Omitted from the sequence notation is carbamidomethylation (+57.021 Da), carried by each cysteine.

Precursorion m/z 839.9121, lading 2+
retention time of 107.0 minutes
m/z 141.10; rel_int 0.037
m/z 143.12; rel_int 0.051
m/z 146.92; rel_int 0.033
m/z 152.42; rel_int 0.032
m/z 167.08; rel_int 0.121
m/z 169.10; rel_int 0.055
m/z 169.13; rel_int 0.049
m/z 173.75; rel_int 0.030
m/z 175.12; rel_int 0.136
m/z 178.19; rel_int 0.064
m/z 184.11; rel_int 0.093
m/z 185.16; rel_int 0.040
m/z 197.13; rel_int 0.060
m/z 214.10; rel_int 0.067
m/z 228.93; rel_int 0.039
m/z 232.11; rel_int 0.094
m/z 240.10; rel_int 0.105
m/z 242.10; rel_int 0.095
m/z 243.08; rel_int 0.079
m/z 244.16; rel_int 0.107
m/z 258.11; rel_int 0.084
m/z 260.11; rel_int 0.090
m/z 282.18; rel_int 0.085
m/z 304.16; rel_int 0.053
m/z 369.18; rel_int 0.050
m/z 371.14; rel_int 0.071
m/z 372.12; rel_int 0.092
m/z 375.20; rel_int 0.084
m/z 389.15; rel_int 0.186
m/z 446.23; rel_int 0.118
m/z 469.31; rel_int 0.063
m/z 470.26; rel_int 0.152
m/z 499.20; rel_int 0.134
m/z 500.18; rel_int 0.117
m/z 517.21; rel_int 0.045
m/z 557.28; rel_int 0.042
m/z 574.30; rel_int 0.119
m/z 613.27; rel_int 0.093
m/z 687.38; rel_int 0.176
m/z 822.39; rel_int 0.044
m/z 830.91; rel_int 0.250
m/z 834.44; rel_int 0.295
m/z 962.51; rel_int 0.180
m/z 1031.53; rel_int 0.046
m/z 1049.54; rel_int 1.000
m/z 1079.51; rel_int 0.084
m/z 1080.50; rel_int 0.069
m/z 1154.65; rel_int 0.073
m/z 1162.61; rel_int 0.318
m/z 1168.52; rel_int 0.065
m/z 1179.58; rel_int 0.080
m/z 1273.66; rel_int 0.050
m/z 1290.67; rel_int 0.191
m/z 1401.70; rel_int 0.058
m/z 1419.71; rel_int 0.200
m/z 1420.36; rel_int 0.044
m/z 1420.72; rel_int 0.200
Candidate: QMEQISQFLQAAER
Estimated probability: 99%
Modifications: none; Calculated monoisotopic mass: 1677.8145 Da; Precursor mass error: -2.9 ppm; Intensity explained: 74%; Backbone bonds with an ion: 12 of 13; Organism: Homo sapiens; Neutral mass: 1677.810 Da; Residues whose order the peaks leave open: Q1-M2
What each peak is: 175.12 y1; 232.11 a2; 240.10 EQ-H2O internal; 242.10 b2-H2O; 243.08 b2-NH3; 258.11 EQ internal; 260.11 b2; 304.16 y2; 371.14 b3-H2O; 372.12 b3-NH3; 375.20 y3; 389.15 b3; 446.23 y4; 499.20 b4-H2O; 500.18 b4-NH3; 517.21 b4; 557.28 y5-NH3; 574.30 y5; 613.27 b5-NH3; 687.38 y6; 830.91 precursor-H2O 2+; 834.44 y7; 962.51 y8; 1031.53 y9-H2O; 1049.54 y9; 1162.61 y10; 1273.66 y11-NH3; 1290.67 y11; 1401.70 y12-H2O; 1419.71 y12; 1420.72 y12 isotope

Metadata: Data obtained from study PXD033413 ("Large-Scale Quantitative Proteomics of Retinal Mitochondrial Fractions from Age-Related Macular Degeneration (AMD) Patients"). Material from Homo sapiens was analysed. Experimental condition: material: retinal pigment epithelium, organelle-enriched fraction; clinical group: no AMD (Minnesota Grading System stage 1). Enzyme: trypsin. Which instrument? Orbitrap Fusion Lumos.